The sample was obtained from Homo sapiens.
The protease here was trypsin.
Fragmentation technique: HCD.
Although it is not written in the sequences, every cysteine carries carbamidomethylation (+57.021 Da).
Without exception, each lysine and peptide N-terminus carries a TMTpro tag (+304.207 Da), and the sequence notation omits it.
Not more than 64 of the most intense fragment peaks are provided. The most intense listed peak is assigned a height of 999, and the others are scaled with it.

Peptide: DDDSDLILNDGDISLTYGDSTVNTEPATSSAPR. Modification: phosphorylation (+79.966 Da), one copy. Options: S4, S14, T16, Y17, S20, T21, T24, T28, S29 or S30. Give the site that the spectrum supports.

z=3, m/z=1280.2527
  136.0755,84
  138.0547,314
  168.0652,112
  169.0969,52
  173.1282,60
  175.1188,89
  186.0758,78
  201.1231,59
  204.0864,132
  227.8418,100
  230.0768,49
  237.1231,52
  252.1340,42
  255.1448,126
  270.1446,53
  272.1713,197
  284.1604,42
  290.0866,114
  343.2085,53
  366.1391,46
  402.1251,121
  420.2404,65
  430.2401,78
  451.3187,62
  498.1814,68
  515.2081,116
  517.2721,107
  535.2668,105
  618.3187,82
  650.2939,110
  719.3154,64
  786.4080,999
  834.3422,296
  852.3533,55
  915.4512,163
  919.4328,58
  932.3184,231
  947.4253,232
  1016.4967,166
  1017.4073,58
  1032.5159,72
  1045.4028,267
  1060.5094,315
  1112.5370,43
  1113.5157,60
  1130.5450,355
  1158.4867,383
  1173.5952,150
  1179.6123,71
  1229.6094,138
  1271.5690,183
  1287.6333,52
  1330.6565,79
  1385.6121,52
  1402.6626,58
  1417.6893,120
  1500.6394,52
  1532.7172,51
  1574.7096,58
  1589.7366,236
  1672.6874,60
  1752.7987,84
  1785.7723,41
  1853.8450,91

b5 at 932.3184, b6 at 1045.4028 and b7 at 1158.4867: consistent with S4, not with S14. With the modification on S4 there is a fit to b5 at 932.3184, b6 at 1045.4028 and b7 at 1158.4867; with it on T16 there is not. S4, not Y17, is consistent with b5 at 932.3184, b6 at 1045.4028 and b7 at 1158.4867. The peptide is DDDS[+79.9663]DLILNDGDISLTYGDSTVNTEPATSSAPR; the site is S4.

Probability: 0.99
Matched peaks:
m/z 175.12: y1 +R
m/z 272.17: y2 +P
m/z 343.21: y3 +A
m/z 430.24: y4 +S
m/z 517.27: y5 +S
m/z 618.32: y6 +T
m/z 786.41: y8 +PA
m/z 915.45: y9 +E
m/z 1016.50: y10 +T
m/z 1130.55: y11 +N
m/z 1229.61: y12 +V
m/z 1330.66: y13 +T
m/z 1417.69: y14 +S
m/z 1532.72: y15 +D
m/z 1589.74: y16 +G
m/z 1752.80: y17 +Y
m/z 1853.85: y18 +T
m/z 420.24: b1 +D
m/z 535.27: b2 +D
m/z 650.29: b3 +D
m/z 932.32: b5 +S[+79.9663]D
m/z 1045.40: b6 +L
m/z 1158.49: b7 +I
m/z 1271.57: b8 +L
m/z 1385.61: b9 +N
m/z 1500.64: b10 +D
m/z 1672.69: b12 +GD
m/z 1785.77: b13 +I
m/z 255.14: y2-NH3
m/z 1112.54: y11-H2O
m/z 1113.52: y11-NH3
m/z 719.32: b4-H3PO4
m/z 834.34: b5-H3PO4
m/z 947.43: b6-H3PO4
m/z 1060.51: b7-H3PO4
m/z 1173.60: b8-H3PO4
m/z 1287.63: b9-H3PO4
m/z 1402.66: b10-H3PO4
m/z 1574.71: b12-H3PO4
m/z 1017.41: a6
m/z 169.10: int. PA
m/z 173.13: int. IS-CO
m/z 201.12: int. IS
m/z 230.08: int. ND
m/z 252.13: int. PAT-H2O
m/z 270.14: int. PAT
m/z 402.13: int. NDGD
m/z 136.08: imm. Y